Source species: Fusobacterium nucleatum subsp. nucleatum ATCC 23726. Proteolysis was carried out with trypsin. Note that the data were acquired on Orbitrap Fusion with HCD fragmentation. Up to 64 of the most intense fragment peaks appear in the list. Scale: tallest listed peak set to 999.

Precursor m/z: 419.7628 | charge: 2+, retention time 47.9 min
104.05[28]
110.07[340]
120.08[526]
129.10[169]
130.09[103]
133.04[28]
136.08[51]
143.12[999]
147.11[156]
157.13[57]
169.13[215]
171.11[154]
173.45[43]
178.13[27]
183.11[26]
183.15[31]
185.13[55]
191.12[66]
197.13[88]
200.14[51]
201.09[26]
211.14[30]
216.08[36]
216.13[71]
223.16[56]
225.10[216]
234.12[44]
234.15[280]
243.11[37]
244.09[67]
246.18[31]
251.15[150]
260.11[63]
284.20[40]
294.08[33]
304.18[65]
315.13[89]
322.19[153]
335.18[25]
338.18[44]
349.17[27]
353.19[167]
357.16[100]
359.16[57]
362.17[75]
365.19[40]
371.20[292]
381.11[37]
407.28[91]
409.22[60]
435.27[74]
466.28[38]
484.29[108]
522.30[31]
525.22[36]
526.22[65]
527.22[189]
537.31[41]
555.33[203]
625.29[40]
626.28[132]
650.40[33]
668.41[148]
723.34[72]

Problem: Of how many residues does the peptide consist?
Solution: The peptide has 8 residues.

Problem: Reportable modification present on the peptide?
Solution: No modifications to list.

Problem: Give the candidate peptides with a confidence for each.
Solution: GILALHSK
Confidence in the match: 99%
Next best: none in contention

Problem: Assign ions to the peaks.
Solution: 147.11 is y1 +K | 234.15 is y2 +S | 371.20 is y3 +H | 484.29 is y4 +L | 555.33 is y5 +A | 668.41 is y6 +L | 171.11 is b2 +GI | 284.20 is b3 +L | 129.10 is y1-18 | 130.09 is y1-17 | 216.13 is y2-18 | 353.19 is y3-18 | 466.28 is y4-18 | 537.31 is y5-18 | 650.40 is y6-18 | 143.12 is a2 | 157.13 is int. LA-28 | 185.13 is int. LA | 223.16 is int. LH-28 | 225.10 is int. HS | 251.15 is int. LH | 322.19 is int. ALH | 338.18 is int. LHS | 409.22 is int. ALHS | 435.27 is int. LALH | 110.07 is H immonium

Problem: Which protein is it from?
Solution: Amidophosphoribosyltransferase (purF, D5RA29), residues 2 to 9.